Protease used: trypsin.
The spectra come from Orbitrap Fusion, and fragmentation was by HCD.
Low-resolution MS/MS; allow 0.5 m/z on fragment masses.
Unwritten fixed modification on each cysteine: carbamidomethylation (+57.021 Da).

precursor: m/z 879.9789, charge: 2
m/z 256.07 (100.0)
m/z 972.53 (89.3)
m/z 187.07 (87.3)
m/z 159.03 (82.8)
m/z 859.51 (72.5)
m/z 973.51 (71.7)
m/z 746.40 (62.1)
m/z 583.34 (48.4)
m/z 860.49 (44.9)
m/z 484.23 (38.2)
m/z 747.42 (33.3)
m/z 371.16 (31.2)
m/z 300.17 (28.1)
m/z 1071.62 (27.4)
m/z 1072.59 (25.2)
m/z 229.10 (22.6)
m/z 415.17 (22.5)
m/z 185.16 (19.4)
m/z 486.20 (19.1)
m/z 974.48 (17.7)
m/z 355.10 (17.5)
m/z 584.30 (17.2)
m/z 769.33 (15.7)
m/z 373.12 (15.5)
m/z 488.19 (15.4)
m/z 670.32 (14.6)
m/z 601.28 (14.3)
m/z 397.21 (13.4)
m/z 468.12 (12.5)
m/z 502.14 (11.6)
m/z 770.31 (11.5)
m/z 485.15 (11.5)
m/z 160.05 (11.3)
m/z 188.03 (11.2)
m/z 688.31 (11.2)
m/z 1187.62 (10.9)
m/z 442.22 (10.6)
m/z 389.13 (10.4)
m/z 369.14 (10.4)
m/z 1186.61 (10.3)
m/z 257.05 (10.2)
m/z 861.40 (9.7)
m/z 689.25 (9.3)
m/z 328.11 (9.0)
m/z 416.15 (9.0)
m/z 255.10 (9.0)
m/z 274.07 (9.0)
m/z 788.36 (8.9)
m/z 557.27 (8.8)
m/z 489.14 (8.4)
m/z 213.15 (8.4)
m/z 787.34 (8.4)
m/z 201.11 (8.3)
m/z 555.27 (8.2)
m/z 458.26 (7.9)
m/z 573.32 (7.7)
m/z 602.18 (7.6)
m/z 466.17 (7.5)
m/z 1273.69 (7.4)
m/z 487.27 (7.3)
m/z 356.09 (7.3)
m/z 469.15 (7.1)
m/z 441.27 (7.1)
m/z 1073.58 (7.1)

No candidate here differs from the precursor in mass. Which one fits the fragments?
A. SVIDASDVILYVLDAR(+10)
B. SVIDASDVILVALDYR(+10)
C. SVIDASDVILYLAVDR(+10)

Candidate A.

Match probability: 0.99
Marked peaks:
ion	m/z
a2	159.03
y1	185.16
b2	187.07
y2	256.07
b3	300.17
y3	371.16
b4-H2O	397.21
b4	415.17
a5	458.26
y4-H2O	466.17
b5-H2O	468.12
y4	484.23
y4 isotope	485.15
b5	486.20
b5 isotope	487.27
b6-H2O	555.27
b6	573.32
y5	583.34
y5 isotope	584.30
b7-H2O	670.32
b7	688.31
y6	746.40
y6 isotope	747.42
b8-H2O	769.33
b8	787.34
y7	859.51
y7 isotope	860.49
y8	972.53
y9	1071.62
y10	1186.61
y11	1273.69